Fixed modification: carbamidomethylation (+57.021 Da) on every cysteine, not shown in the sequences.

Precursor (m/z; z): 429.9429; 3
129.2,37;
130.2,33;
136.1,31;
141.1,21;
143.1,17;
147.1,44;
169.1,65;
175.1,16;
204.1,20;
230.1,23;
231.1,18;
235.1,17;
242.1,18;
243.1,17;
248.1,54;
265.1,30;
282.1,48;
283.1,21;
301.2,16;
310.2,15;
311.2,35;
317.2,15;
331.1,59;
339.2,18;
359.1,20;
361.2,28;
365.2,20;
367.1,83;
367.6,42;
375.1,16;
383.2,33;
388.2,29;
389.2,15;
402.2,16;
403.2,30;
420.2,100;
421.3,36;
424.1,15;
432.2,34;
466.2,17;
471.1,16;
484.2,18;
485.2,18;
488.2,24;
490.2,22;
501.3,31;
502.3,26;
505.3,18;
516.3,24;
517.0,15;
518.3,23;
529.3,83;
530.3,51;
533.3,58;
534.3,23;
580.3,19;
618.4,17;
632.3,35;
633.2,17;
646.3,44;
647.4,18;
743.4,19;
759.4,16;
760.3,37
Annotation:
420.2 b4
529.3 y5
169.1 b2-NH3
533.3 b5
248.1 y2
646.3 b6
147.1 y1
421.3 b4 13C
432.2 y4
265.1 b3-H2O or y5++
403.2 b4-NH3
361.2 y3
516.3 b5-NH3
534.3 b5 13C
230.1 y2-H2O
580.3 y11++
647.4 b6 13C
505.3 a5
402.2 b4-H2O
759.4 b7
424.1 prec-H2O+++
Candidate sequences:
* KGPHLLIPAITK (secure, 99%)
Mods: none
Chemical formula: C61H106N16O14
Monoisotopic mass: 1286.8074 Da
Explained intensity: 41%
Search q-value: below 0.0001
Protein match: Glycosyl transferase, group 1 (Tery_3818, Q10Y12)
Protein positions: 207-218
Protein's organism: Trichodesmium erythraeum
Precursor neutral mass: 1286.807 Da
Residues whose order the peaks leave open: G2-H4

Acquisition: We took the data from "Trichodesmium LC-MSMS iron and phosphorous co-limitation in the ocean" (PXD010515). Source species: Trichodesmium erythraeum IMS101. Sample conditions: strain: IMS101. Protease: trypsin. Recorded on Orbitrap Fusion. Low-resolution MS/MS; allow 0.5 m/z on fragment masses.